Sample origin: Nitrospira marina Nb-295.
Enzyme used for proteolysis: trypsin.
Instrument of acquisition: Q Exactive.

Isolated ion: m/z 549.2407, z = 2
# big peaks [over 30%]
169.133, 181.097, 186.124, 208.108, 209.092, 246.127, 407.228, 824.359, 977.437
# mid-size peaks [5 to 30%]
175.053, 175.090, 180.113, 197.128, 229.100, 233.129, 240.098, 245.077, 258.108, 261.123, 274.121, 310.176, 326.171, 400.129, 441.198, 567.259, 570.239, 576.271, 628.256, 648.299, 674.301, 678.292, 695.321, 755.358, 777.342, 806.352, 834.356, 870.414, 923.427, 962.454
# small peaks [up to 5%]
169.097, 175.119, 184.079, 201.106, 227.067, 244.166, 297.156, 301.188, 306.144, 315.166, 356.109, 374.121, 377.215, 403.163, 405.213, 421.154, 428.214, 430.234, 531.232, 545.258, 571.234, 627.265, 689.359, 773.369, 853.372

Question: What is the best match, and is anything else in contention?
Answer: C(+71.04)VEQC(+57.02)PYK
Certainty: 90%

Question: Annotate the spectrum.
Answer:
246.13  a(2)
274.12  b(2)
310.18  y(2)
403.16  b(3)
407.23  y(3)
421.15  int(C(+57.02)PY)
567.26  y(4)
678.29  y(5)-NH3
695.32  y(5)
806.35  y(6)-H2O
824.36  y(6)
923.43  y(7)

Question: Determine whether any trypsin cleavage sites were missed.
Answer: Count: 0.

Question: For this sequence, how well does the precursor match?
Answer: We calculate m/z 549.2414, so the error is -1.2 ppm.